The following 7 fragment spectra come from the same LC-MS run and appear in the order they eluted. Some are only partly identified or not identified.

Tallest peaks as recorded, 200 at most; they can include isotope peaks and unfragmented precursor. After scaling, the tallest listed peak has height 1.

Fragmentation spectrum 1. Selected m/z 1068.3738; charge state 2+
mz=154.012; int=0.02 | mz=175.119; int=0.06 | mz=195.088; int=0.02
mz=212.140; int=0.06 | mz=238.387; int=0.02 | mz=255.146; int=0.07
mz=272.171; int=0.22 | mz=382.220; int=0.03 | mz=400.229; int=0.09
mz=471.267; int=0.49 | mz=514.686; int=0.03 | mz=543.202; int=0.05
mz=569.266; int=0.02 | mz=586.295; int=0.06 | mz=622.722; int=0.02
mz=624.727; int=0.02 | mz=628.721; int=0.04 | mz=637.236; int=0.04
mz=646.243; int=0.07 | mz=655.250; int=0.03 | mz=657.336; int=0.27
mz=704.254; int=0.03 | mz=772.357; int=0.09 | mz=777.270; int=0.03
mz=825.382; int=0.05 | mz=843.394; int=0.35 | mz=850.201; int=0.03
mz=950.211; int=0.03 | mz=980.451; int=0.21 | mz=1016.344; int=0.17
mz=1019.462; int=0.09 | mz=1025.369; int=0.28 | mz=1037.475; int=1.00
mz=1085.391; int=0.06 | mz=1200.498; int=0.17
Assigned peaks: none
Leading candidate: unassigned

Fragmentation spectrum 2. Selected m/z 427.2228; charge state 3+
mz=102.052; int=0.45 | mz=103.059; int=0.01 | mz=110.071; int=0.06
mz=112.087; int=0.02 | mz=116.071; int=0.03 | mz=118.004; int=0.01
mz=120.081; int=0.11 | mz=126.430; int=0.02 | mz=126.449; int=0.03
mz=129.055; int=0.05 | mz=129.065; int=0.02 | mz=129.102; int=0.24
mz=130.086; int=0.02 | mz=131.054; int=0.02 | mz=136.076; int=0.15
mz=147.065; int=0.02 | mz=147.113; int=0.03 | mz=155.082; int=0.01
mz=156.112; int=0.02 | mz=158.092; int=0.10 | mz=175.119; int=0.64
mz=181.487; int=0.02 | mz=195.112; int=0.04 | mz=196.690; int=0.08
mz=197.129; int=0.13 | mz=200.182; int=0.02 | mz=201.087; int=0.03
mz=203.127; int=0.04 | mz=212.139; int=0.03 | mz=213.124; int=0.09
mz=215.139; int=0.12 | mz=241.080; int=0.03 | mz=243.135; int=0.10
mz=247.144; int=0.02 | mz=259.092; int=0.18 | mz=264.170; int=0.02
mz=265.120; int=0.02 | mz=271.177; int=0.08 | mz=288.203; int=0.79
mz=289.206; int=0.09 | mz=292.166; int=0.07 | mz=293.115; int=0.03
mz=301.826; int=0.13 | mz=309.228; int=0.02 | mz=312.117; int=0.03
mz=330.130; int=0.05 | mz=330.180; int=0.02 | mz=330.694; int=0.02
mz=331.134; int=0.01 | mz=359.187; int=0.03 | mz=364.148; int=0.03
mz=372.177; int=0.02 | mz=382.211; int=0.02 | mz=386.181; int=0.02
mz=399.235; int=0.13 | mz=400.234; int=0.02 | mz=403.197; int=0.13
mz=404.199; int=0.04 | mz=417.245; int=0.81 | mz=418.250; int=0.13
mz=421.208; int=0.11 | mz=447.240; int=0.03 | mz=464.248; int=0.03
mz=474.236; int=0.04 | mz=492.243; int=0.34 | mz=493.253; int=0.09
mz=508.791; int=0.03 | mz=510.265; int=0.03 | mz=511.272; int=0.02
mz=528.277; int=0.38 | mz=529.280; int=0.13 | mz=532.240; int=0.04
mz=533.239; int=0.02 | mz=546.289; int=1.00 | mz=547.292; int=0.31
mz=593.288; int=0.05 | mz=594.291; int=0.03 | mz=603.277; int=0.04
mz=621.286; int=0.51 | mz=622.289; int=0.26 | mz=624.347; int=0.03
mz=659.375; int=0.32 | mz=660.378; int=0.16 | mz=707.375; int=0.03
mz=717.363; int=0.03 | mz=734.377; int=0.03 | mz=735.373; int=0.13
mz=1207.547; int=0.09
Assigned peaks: none
Leading candidate: no peptide assigned

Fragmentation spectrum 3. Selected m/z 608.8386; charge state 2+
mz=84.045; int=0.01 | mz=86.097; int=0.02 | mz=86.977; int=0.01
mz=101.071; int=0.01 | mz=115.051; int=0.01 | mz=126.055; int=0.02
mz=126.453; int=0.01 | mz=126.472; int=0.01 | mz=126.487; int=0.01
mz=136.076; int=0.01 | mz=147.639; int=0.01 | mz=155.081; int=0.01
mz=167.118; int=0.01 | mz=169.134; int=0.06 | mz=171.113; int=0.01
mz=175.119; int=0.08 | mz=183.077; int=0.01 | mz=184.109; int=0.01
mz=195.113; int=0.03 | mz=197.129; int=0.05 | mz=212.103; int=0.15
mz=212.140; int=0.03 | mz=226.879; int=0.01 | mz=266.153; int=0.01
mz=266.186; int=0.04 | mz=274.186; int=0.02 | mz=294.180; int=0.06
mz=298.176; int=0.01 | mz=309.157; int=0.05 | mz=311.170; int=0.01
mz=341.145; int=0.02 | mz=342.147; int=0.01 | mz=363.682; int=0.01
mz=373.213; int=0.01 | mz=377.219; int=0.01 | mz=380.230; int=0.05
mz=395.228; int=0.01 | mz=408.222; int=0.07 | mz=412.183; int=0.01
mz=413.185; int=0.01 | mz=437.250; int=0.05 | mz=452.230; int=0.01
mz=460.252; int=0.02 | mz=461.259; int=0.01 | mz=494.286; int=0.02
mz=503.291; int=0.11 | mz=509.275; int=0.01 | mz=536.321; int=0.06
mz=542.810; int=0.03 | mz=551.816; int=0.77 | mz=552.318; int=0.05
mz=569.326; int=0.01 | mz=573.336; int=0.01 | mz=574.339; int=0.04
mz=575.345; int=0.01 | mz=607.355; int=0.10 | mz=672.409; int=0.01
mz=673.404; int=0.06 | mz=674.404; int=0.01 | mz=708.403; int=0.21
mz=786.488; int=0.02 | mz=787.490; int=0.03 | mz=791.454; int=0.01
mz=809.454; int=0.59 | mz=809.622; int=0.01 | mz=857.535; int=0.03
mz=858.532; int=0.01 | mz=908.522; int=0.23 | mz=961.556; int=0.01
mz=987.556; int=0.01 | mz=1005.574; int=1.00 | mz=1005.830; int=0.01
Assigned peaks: none
Leading candidate: unidentified

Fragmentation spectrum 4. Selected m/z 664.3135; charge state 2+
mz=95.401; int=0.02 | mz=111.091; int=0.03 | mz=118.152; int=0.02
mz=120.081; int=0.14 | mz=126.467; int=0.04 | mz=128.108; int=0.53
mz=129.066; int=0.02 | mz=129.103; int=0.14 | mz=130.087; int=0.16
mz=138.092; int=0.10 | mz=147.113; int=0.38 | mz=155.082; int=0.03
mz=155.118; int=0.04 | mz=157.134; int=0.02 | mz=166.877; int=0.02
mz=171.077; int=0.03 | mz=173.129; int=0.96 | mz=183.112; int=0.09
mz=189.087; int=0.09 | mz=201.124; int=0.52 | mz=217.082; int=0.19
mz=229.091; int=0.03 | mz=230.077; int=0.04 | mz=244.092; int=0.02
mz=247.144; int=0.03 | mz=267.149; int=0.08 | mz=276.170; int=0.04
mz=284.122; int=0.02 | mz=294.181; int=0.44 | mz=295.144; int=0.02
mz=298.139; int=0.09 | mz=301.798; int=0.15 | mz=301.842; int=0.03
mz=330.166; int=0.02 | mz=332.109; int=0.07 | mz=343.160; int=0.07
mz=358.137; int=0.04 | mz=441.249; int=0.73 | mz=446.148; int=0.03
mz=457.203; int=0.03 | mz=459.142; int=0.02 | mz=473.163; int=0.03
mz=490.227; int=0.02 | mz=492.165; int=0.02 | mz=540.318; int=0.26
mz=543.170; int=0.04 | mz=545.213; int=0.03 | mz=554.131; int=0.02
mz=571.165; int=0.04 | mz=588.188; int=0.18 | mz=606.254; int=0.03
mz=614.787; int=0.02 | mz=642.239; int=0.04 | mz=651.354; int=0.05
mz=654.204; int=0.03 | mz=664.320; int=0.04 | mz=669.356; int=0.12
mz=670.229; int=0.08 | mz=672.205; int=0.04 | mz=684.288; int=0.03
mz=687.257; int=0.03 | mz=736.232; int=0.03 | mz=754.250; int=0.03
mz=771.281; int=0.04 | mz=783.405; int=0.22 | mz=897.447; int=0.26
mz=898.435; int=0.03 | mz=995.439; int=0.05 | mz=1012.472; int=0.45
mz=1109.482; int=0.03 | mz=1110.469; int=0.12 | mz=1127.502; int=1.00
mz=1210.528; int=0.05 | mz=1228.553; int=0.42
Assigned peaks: none
Leading candidate: no reliable match
Several fragments fit a peptide of similar m/z: VTDNNNEVFFK/2 at m/z 663.82, with y1 147.113, b2 201.124, y2 294.181, y3 441.249, y4 540.318, y5 669.356, y6 783.405, y7 897.447

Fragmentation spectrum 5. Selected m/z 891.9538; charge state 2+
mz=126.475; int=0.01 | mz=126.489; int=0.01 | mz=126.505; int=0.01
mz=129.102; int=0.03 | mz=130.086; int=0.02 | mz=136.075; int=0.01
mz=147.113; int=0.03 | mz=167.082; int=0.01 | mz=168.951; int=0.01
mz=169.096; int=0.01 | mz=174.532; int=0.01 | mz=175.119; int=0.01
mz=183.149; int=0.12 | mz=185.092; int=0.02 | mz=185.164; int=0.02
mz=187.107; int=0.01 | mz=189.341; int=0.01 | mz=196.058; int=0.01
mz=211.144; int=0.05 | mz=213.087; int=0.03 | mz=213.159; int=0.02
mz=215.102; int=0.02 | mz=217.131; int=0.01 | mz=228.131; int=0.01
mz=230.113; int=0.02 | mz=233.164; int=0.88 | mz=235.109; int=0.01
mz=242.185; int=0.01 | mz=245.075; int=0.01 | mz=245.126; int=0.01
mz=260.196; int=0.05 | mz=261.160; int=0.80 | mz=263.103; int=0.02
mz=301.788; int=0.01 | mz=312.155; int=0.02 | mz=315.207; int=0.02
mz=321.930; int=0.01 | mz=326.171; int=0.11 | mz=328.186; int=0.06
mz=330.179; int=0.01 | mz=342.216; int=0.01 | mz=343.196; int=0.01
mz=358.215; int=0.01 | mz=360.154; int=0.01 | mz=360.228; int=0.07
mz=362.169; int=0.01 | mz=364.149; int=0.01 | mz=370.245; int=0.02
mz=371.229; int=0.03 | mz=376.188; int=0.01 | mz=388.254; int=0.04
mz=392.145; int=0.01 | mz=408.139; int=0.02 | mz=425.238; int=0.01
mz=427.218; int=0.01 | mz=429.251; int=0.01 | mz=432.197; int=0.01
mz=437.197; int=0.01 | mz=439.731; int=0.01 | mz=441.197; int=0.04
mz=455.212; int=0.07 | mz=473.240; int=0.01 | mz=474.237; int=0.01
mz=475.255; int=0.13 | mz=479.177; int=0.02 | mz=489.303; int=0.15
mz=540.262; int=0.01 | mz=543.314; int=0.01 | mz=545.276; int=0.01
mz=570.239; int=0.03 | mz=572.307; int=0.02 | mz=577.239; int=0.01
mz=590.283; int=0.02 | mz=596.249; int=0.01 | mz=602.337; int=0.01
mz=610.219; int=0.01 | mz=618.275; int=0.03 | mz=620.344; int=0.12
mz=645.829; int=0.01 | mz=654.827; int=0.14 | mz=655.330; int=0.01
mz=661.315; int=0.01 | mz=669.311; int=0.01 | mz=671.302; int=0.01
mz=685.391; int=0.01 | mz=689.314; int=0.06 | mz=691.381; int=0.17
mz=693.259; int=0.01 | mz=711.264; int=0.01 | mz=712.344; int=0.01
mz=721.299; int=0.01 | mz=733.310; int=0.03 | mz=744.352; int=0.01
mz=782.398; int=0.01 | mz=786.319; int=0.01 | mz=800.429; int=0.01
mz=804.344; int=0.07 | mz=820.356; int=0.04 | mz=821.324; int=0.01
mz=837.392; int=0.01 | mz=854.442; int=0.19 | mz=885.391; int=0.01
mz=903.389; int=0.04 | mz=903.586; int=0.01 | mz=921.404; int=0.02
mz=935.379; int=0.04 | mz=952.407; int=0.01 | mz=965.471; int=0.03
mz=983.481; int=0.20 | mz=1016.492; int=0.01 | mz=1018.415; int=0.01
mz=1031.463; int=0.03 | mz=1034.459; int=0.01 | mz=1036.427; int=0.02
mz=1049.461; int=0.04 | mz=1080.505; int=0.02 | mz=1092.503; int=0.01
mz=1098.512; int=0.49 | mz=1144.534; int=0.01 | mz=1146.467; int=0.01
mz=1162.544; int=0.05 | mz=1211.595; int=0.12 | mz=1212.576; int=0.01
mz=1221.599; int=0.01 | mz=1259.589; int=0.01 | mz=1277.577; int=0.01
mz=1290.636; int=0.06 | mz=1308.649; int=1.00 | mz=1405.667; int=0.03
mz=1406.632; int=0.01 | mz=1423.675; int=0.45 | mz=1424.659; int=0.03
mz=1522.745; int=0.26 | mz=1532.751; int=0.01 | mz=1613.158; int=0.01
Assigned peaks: none
Leading candidate: unknown

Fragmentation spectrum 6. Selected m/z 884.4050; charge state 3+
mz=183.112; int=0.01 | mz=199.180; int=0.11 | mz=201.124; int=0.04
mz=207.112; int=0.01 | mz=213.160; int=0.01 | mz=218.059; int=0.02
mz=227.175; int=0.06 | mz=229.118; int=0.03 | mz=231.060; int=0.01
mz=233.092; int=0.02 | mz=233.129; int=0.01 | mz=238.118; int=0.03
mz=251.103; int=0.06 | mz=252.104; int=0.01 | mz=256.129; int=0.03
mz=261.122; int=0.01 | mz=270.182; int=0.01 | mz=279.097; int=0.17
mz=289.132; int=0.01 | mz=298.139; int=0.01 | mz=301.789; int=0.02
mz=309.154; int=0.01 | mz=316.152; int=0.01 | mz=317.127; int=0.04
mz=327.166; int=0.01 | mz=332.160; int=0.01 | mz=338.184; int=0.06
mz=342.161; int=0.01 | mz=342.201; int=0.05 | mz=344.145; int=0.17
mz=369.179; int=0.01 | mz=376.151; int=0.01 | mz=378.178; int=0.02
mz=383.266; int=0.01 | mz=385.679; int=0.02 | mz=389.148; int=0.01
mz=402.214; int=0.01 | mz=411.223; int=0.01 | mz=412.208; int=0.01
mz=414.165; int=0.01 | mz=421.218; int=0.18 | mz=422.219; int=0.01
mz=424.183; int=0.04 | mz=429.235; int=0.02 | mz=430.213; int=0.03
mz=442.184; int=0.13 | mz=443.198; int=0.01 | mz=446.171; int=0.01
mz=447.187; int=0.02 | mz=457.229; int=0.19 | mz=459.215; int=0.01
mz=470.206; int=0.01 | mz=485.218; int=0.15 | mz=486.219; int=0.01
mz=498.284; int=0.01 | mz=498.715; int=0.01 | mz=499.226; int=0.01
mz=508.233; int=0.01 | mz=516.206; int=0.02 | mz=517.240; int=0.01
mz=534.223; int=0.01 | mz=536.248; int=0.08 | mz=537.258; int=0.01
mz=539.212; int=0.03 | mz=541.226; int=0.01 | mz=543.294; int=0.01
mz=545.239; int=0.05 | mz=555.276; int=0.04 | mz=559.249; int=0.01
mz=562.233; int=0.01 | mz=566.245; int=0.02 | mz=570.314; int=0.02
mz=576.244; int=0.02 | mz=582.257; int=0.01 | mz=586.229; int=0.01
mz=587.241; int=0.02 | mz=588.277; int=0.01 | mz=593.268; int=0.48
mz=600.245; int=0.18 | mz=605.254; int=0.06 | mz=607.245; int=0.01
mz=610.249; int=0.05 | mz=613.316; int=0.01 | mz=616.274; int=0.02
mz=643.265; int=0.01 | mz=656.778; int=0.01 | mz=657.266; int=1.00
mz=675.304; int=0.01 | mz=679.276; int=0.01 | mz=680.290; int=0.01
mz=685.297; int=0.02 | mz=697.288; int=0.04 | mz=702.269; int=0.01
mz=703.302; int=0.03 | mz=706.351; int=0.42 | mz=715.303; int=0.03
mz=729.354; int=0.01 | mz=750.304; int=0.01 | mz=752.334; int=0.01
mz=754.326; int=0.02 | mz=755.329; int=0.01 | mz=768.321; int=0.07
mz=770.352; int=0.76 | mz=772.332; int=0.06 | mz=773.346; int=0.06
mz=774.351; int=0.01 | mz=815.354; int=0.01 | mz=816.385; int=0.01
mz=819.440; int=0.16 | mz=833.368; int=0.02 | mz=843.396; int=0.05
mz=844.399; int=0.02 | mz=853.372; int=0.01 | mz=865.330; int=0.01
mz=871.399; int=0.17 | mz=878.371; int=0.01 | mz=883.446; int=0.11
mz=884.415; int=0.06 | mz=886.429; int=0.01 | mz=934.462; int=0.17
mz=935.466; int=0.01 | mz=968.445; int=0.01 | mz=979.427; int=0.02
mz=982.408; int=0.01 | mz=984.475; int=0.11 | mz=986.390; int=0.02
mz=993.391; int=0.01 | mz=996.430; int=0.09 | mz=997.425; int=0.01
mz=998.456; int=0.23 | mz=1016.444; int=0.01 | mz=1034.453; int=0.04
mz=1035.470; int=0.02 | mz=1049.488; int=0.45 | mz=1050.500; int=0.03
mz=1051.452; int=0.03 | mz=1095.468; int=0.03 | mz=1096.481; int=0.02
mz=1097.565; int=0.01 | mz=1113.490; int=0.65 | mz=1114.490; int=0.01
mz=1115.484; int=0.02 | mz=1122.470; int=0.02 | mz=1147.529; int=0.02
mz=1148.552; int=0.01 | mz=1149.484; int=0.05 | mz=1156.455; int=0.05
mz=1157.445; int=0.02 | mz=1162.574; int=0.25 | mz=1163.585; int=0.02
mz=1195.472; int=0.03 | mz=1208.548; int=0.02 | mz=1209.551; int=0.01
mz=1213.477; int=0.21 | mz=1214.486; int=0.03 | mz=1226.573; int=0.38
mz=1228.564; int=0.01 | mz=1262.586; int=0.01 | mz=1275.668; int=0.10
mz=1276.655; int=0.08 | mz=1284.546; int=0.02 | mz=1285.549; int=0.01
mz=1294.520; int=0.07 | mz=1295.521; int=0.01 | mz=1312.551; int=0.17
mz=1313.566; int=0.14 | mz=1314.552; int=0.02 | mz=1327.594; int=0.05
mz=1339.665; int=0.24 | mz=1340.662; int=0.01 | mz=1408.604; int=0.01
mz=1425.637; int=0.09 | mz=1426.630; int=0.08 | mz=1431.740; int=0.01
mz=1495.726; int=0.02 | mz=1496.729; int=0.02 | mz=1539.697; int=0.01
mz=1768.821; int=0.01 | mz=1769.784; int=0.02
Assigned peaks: none
Leading candidate: no reliable match

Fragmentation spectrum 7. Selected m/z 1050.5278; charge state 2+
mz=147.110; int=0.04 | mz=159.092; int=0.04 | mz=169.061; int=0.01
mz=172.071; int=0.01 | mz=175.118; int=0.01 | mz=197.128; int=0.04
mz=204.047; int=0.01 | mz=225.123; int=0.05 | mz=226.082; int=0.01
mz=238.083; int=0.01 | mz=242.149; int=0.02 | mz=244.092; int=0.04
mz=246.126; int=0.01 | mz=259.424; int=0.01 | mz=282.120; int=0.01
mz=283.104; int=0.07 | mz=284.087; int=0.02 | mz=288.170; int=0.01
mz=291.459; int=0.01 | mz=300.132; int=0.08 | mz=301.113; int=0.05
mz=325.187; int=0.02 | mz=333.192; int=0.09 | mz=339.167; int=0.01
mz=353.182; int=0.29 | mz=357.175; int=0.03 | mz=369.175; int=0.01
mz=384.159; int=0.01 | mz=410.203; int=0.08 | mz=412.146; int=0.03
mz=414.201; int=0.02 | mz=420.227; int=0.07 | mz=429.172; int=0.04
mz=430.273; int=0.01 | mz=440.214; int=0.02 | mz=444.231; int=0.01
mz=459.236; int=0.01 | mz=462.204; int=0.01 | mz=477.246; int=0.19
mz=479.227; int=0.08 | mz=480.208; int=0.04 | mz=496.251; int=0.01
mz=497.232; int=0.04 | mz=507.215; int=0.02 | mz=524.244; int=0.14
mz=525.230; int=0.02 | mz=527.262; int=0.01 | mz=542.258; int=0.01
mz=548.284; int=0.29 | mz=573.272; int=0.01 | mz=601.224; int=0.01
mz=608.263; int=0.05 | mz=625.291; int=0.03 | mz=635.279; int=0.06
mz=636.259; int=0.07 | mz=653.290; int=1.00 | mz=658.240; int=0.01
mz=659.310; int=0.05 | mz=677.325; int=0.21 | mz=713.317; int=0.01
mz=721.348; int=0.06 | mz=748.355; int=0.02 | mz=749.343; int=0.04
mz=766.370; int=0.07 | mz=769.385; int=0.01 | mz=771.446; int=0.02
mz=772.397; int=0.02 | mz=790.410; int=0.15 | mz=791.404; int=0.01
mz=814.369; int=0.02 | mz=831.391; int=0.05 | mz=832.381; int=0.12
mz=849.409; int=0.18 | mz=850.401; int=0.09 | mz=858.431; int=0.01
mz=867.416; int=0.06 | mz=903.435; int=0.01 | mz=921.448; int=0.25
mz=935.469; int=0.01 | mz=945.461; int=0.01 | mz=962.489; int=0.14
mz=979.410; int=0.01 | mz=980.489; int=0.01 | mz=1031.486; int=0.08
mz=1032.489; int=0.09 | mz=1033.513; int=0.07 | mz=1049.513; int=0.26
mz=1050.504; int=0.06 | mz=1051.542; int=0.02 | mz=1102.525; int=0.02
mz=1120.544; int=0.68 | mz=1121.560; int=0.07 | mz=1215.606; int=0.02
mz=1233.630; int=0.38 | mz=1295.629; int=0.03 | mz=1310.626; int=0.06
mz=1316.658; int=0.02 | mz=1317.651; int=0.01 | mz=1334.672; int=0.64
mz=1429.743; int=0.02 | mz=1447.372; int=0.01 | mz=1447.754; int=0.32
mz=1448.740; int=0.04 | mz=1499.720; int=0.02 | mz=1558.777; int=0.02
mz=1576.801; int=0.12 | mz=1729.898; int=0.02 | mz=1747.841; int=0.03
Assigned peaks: none
Leading candidate: unknown

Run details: Organism: Sordaria macrospora. Sample details: strain: R19027 (wild type); genotype: wild type; genome: PRJNA391581; material: mycelium; time: 7 days; medium: BMM liquid medium; method: trypsin digestion, pH 8. The proteins had been digested by trypsin.